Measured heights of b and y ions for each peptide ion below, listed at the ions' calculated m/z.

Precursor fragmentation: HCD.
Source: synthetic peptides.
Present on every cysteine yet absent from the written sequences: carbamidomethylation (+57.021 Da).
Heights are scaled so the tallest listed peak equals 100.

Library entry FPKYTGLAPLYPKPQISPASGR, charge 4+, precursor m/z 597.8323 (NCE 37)
175.1190 7 y1
232.1404 2 y2
244.1348 17 y5^2
245.1284 7 b2
287.6508 4 y6^2
319.1708 7 b5^2
319.1725 7 y3
344.1928 1 y7^2
347.6816 1 b6^2
373.2234 6 b3
404.2236 5 b7^2
408.2221 4 y8^2
434.2385 1 y12^3
439.7422 3 b8^2
456.7485 57 y9^2
487.2623 69 y5
488.2686 19 b9^2
504.2841 9 y14^3
520.7960 26 y10^2
536.2867 4 b4
569.3224 47 y11^2
574.2944 40 y6
637.3344 3 b5
650.8541 42 y12^2
687.3784 22 y7
694.3559 18 b6
707.3961 10 y13^2
715.4003 3 y20^3
755.9225 19 y14^2
791.4410 3 y15^2
807.4399 25 b7
815.4370 9 y8
851.4718 3 b15^2
878.4771 26 b8
912.4897 100 y9
1040.5847 7 y10
1088.6139 3 b10
1137.6375 27 y11
1251.6772 1 b11
1300.7008 3 y12

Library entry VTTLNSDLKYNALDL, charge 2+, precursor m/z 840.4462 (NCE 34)
132.1019 28 y1
201.1234 100 b2
247.1288 88 y2
302.1711 25 b3
360.2129 8 y3
415.2551 8 b4
529.2980 12 b5
545.2930 10 y5
616.3301 7 b6
708.3563 5 y6
731.3570 16 b7
836.4512 26 y7
844.4411 8 b8
949.5353 17 y8
1064.5623 11 y9
1135.5994 17 b10
1151.5942 15 y10
1249.6423 12 b11
1265.6372 26 y11
1320.6794 16 b12
1378.7213 7 y12
1479.7689 8 y13

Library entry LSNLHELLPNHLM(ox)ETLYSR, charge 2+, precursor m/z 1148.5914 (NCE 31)
175.1190 10 y1
262.1510 6 y2
315.1663 20 b3
425.2143 9 y3
428.2504 10 b4
565.3093 49 b5
566.3115 12 b10^2
639.3461 15 y5
688.8350 3 y11^2
694.3519 100 b6
768.3887 7 y6
807.4359 98 b7
915.4241 7 y7
920.5200 79 b8
934.9698 13 y15^2
991.5118 5 y16^2
1028.5081 7 y8
1048.5333 2 y17^2
1165.5670 6 y9
1268.6746 5 b11
1279.6100 3 y10
1376.6627 80 y11
1381.7587 4 b12
1489.7468 17 y12
1602.8308 10 y13
1731.8734 4 y14

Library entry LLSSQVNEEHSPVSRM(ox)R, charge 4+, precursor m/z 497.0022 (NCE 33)
175.1190 21 y1
227.1754 39 b2
283.1474 3 y4^2
314.2074 3 b3
381.2080 7 y6^2
424.7240 16 y7^2
453.2141 8 y11^3
486.2369 16 y12^3
493.2534 29 y8^2
528.9231 9 y13^3
557.7747 24 y9^2
557.9338 25 y14^3
569.2804 10 b10^2
586.9445 42 y15^3
604.2966 10 b16^3
622.2960 26 y10^2
624.6391 7 y16^3
679.3175 100 y11^2
728.8517 79 y12^2
792.8810 29 y13^2
836.3970 14 y14^2
848.4407 5 y7
879.9130 7 y15^2

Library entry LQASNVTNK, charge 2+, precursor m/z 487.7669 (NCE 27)
147.1128 5 y1
242.1499 47 b2
261.1557 5 y2
313.1870 7 b3
362.2034 10 y3
431.2249 6 y8^2
662.3468 14 y6
733.3839 100 y7
861.4424 6 y8

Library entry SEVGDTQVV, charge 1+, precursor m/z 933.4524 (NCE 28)
217.0819 46 b2
316.1503 31 b3
373.1718 22 b4
488.1987 33 b5
589.2464 41 b6
717.3050 91 b7
816.3734 100 b8

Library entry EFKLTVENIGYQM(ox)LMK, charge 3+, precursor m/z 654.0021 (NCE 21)
147.1128 9 y1
278.1533 6 y2
391.2374 1 y3
443.7117 10 y7^2
481.2531 12 b8^2
500.2537 10 y8^2
537.7951 10 b9^2
538.2728 7 y4
557.2752 9 y9^2
566.3058 3 b10^2
619.3450 3 b5
666.3314 21 y5
829.3947 21 y6
842.4440 2 y14^2
847.4560 6 b7
886.4161 100 y7
907.4468 4 b15^2
961.4989 28 b8
999.5002 5 y8
1113.5431 5 y9

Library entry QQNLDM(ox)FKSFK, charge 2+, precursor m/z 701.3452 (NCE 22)
147.1128 42 y1
257.1244 54 b2
294.1812 31 y2
381.2133 53 y3
509.3082 18 y4
573.2866 37 y9^2
599.2784 19 b5
628.2924 12 b10^2
637.3159 18 y10^2
803.4120 53 y6
918.4390 63 y7
1145.5659 100 y9

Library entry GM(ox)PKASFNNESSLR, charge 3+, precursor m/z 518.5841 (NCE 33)
175.1190 24 y1
205.0641 37 b2
288.2030 6 y2
353.1799 2 y6^2
375.2350 31 y3
430.2119 2 b4
462.2671 100 y4
482.2213 2 b9^2
501.2490 6 b5
546.7426 1 b10^2
588.2810 9 b6
591.3097 32 y5
626.8177 8 y11^2
675.3441 34 y12^2
705.3526 25 y6
735.3494 7 b7
819.3955 8 y7
849.3923 8 b8
963.4353 3 b9
966.4639 3 y8
1053.4960 6 y9
1124.5331 16 y10

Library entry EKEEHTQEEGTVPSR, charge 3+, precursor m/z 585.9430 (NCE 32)
175.1190 9 y1
180.1055 10 y3^2
229.6397 3 y4^2
258.1448 2 b2
262.1510 3 y2
280.1635 1 y5^2
327.1481 1 b5^2
359.2037 100 y3
377.6719 2 b6^2
387.1874 3 b3
441.7012 4 b7^2
458.2722 23 y4
501.7462 1 y9^2
506.2225 7 b8^2
516.2300 1 b4
552.2700 1 y10^2
559.3198 18 y5
570.7438 6 b9^2
599.2546 3 b10^2
616.3413 68 y6
620.7994 8 y11^2
649.7784 3 b11^2
653.2889 7 b5
685.3207 4 y12^2
699.3126 1 b12^2
745.3839 28 y7
749.8420 16 y13^2
813.8895 2 y14^2
874.4265 21 y8
882.3952 2 b7
1002.4850 5 y9
1011.4378 1 b8
1103.5327 4 y10
1140.4803 1 b9
1197.5018 1 b10
1298.5496 1 b11

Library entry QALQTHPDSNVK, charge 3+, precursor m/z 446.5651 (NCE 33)
147.1128 32 y1
200.1030 5 b2
313.1870 7 b3
330.1716 25 y6^2
398.7010 13 y7^2
447.2562 25 y4
449.2249 19 y8^2
562.2831 11 y5
569.7962 14 y10^2
605.3148 6 y11^2
659.3359 100 y6
796.3948 9 y7
897.4424 4 y8